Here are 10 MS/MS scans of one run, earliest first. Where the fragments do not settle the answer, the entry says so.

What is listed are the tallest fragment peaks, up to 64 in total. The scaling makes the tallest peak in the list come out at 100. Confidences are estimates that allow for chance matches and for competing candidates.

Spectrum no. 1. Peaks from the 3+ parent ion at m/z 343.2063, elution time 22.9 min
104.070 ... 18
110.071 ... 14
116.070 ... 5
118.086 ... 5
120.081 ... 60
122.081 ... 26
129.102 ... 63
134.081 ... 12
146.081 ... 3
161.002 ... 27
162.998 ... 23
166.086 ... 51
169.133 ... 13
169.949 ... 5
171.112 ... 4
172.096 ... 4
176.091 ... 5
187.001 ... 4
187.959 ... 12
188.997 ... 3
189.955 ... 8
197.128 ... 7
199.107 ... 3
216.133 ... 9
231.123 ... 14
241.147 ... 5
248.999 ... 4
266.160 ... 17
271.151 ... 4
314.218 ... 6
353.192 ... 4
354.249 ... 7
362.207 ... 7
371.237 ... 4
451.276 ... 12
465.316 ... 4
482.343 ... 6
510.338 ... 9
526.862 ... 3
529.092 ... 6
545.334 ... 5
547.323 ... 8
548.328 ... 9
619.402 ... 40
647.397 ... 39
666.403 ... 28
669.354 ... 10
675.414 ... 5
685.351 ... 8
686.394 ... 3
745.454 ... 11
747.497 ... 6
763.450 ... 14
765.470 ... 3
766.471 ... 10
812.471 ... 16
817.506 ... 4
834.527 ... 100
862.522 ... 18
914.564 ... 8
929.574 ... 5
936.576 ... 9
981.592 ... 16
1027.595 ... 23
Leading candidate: SKHKGKPVF (high, 95%)
Bonds covered: 6 of 8
Peak labels:
| m/z | ion |
|---|---|
| 110.071 | imm. H |
| 120.081 | imm. F |
| 166.086 | y1 |
| 199.107 | b2-NH3 |
| 216.133 | b2 |
| 241.147 | b4++ |
| 314.218 | int. KGK |
| 353.192 | b3 |
| 362.207 | y3 |
| 451.276 | int. KHKG |
| 547.323 | y5 |
| 666.403 | b6 |
| 675.414 | y6 |
| 763.450 | b7 |
| 812.471 | y7 |
| 834.527 | a8 |
| 862.522 | b8 |
| 1027.595 | precursor |

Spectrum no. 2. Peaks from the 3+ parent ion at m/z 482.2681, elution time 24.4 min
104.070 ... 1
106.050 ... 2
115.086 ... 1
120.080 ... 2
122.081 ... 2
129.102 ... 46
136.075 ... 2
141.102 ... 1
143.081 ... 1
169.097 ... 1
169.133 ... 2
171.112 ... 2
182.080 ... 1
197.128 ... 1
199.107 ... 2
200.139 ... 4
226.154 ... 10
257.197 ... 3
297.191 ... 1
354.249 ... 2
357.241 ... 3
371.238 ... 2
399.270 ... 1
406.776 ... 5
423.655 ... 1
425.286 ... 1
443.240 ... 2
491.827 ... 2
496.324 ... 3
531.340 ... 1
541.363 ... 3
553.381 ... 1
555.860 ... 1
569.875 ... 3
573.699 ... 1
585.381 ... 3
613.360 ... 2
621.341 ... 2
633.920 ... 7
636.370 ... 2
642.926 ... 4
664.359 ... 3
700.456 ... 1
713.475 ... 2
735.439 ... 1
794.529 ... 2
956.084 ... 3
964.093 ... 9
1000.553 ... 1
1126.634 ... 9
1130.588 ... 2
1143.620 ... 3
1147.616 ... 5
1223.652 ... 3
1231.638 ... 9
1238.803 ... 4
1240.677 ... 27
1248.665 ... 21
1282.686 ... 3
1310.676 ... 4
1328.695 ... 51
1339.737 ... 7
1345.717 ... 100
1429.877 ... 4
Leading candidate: VPTFGKKKGPNANS (moderate, 65%) or other (very low, 35%)
Peak labels:
| m/z | ion |
|---|---|
| 106.050 | y1 |
| 120.080 | imm. F |
| 169.133 | a2 |
| 171.112 | int. PT-CO |
| 197.128 | b2 |
| 199.107 | int. PT |
| 257.197 | int. KK |
| 613.360 | b12++ |
| 664.359 | y13-H2O++ |
| 1000.553 | y10 |
| 1130.588 | y11-NH3 |
| 1147.616 | y11 |
| 1231.638 | y12-NH3 |
| 1248.665 | y12 |
| 1328.695 | y13-NH3 |
| 1339.737 | b13 |
| 1345.717 | y13 |

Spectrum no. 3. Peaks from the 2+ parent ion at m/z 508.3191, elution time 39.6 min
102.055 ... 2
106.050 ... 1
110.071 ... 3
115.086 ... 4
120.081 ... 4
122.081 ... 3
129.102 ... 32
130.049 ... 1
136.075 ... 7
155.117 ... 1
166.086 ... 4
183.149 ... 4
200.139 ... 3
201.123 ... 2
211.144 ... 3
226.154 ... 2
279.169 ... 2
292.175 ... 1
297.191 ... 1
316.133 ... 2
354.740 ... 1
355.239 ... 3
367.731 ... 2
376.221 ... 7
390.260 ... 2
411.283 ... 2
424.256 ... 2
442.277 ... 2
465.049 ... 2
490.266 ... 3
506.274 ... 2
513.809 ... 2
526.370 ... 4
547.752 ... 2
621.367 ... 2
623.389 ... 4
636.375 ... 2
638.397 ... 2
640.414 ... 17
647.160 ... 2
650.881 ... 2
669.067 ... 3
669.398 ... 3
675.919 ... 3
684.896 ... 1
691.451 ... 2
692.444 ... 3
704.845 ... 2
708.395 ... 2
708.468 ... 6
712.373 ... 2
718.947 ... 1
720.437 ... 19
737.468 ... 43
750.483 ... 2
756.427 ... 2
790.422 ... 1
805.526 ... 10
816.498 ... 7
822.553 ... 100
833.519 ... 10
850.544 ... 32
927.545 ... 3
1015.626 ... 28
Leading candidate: AKKVVNPLF (high, 90%)
Bonds covered: 5 of 8
Peak labels:
| m/z | ion |
|---|---|
| 120.081 | imm. F |
| 166.086 | y1 |
| 200.139 | b2 |
| 279.169 | y2 |
| 376.221 | y3 |
| 424.256 | int. VNPL |
| 490.266 | y4 |
| 526.370 | b5 |
| 623.389 | b6-NH3 |
| 640.414 | b6 |
| 720.437 | b7-NH3 |
| 737.468 | b7 |
| 816.498 | y7 |
| 822.553 | a8 |
| 833.519 | b8-NH3 |
| 850.544 | b8 |
| 1015.626 | precursor |

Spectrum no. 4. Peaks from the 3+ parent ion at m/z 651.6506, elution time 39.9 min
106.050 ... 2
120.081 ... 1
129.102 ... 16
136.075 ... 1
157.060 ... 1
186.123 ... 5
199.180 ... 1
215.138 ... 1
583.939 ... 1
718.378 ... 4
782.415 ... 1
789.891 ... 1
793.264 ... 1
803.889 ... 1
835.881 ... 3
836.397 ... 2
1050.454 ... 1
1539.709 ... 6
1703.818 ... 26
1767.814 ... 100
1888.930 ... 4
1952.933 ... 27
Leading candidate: not identified

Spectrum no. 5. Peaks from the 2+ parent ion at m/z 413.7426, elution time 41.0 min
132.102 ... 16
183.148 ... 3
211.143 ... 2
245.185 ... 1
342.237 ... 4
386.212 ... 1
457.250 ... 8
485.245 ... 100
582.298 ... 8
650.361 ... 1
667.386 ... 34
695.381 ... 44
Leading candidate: RGAEAPLL (low, 55%) or EARQPLL (very low, 30%) or other (very low, 15%)
Peak labels (top candidate):
| m/z | ion |
|---|---|
| 132.102 | y1 |
| 183.148 | int. PL-CO |
| 211.143 | int. PL |
| 245.185 | y2 |
| 342.237 | y3 |
| 457.250 | a5 |
| 485.245 | b5 |
| 582.298 | b6 |
| 667.386 | a7 |
| 695.381 | b7 |

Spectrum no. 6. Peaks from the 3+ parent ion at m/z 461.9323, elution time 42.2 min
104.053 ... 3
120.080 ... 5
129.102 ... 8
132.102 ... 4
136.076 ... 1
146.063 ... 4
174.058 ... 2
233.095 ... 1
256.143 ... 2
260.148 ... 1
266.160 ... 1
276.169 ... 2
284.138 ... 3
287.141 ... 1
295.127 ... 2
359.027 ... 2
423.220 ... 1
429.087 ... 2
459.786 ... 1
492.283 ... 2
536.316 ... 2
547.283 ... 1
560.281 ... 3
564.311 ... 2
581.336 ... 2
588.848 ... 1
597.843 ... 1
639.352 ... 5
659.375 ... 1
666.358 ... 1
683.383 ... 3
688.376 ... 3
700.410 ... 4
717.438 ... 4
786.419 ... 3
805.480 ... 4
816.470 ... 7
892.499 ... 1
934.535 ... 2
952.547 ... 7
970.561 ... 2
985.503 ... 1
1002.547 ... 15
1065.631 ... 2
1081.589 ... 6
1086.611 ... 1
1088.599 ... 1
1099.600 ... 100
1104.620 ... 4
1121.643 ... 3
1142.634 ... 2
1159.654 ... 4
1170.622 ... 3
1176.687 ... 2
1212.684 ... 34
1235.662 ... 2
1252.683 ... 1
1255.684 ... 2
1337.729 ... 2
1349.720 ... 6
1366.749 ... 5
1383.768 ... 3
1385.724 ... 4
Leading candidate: KKVNQFFKTML (very high, 99%)
Bonds covered: 7 of 10
Peak labels:
| m/z | ion |
|---|---|
| 104.053 | imm. M |
| 120.080 | imm. F |
| 129.102 | b2++ |
| 132.102 | y1 |
| 492.283 | y4 |
| 581.336 | b5-NH3 |
| 639.352 | y5 |
| 786.419 | y6 |
| 892.499 | b7 |
| 1104.620 | b9-NH3 |
| 1121.643 | b9 |
| 1235.662 | b10-NH3 |
| 1252.683 | b10 |
| 1255.684 | y10 |

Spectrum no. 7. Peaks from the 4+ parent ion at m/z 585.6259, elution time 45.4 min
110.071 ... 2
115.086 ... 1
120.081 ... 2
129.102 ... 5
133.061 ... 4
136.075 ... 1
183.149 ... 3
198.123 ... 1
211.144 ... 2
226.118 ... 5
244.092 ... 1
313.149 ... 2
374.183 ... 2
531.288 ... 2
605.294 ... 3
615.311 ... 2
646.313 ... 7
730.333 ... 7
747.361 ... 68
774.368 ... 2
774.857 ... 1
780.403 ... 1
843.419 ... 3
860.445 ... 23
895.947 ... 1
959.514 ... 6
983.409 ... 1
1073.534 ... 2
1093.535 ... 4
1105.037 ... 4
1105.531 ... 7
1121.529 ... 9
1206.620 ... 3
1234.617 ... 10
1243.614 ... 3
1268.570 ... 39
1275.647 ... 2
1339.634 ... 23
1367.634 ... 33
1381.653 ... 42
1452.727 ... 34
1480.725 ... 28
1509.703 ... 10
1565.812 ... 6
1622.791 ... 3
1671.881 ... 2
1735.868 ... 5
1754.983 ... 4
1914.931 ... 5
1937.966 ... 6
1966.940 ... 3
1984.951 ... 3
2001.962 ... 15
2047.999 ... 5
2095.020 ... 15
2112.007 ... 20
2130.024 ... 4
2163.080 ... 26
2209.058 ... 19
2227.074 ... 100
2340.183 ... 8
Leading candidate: no confident match

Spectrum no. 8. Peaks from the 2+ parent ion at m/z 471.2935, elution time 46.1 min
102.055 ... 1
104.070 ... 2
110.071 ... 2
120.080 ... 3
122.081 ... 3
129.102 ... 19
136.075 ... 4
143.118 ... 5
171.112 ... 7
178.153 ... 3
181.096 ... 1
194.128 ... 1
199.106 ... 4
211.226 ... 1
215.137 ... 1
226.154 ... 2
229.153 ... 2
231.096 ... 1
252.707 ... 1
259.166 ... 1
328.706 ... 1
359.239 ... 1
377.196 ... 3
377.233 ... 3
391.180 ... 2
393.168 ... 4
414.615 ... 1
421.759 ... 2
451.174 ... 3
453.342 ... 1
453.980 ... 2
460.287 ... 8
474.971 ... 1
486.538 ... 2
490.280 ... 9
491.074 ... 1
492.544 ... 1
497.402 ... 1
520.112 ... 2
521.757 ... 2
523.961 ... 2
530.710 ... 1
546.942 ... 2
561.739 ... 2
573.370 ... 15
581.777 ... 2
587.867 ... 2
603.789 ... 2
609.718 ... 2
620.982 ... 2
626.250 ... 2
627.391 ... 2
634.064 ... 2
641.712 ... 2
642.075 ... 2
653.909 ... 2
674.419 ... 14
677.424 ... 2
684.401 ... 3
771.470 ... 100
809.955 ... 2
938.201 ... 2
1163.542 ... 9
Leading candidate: VAPTLTARL (very high, 98%)
Bonds covered: 6 of 8
Peak labels:
| m/z | ion |
|---|---|
| 143.118 | a2 |
| 171.112 | b2 |
| 181.096 | int. PT-H2O |
| 199.106 | int. PT |
| 215.137 | int. TL |
| 328.706 | y6-H2O++ |
| 359.239 | y3 |
| 377.233 | y7-H2O++ |
| 421.759 | y8++ |
| 460.287 | y4 |
| 573.370 | y5 |
| 674.419 | y6 |
| 771.470 | y7 |

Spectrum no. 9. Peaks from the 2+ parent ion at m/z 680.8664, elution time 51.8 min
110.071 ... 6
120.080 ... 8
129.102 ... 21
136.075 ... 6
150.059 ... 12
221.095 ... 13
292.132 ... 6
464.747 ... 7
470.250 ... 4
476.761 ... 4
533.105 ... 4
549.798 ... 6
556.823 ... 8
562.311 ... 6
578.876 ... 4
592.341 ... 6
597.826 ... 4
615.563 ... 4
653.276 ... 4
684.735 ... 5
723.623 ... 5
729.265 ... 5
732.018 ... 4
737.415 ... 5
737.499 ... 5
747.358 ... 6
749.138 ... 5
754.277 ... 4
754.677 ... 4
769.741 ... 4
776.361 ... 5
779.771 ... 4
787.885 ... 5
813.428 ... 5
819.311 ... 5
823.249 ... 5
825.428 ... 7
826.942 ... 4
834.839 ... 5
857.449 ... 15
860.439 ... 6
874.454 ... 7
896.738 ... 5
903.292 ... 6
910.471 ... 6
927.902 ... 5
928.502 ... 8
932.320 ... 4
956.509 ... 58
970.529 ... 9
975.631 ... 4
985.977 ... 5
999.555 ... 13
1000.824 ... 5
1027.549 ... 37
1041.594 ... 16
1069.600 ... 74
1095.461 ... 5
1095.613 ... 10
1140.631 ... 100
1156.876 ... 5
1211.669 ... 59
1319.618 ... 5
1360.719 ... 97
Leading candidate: KREELSNVLAAM (high, 90%)
Bonds covered: 5 of 11
Peak labels:
| m/z | ion |
|---|---|
| 150.059 | y1 |
| 221.095 | y2 |
| 292.132 | y3 |
| 470.250 | b8-NH3++ |
| 562.311 | b10-NH3++ |
| 597.826 | b11-NH3++ |
| 857.449 | b7 |
| 956.509 | b8 |
| 1069.600 | b9 |
| 1140.631 | b10 |
| 1211.669 | b11 |
| 1360.719 | precursor |

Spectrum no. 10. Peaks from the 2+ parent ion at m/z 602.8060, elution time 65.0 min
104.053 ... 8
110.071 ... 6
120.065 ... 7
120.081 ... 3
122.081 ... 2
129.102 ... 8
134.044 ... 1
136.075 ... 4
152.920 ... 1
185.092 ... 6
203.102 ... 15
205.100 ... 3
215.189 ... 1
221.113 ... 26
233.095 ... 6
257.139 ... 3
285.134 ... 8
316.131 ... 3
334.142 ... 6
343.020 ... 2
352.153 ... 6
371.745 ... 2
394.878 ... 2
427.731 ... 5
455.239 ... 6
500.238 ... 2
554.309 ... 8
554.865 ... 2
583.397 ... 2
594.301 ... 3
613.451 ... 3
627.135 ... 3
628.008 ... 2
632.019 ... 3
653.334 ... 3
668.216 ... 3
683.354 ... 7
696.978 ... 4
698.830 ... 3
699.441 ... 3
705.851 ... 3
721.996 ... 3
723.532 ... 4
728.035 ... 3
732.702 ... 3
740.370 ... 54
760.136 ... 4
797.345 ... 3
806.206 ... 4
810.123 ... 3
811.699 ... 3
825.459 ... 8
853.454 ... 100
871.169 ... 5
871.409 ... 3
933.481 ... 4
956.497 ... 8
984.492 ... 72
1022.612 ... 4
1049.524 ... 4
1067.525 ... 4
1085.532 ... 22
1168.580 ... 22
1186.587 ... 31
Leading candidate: HFGIVEGLMTT (very high, 99%)
Bonds covered: 8 of 10
Peak labels:
| m/z | ion |
|---|---|
| 104.053 | imm. M |
| 110.071 | imm. H |
| 120.065 | y1 |
| 120.081 | imm. F |
| 203.102 | y2-H2O |
| 205.100 | int. MT-CO |
| 221.113 | y2 |
| 233.095 | int. MT |
| 257.139 | a2 |
| 285.134 | b2 |
| 334.142 | y3-H2O |
| 352.153 | y3 |
| 455.239 | b4 |
| 554.309 | b5 |
| 683.354 | b6 |
| 740.370 | b7 |
| 825.459 | a8 |
| 853.454 | b8 |
| 956.497 | a9 |
| 984.492 | b9 |
| 1049.524 | y10-H2O |
| 1085.532 | b10 |

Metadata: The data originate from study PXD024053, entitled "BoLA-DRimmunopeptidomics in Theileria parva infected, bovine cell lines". Species of origin: Bos taurus. No digest: the peptides were measured without adding a protease.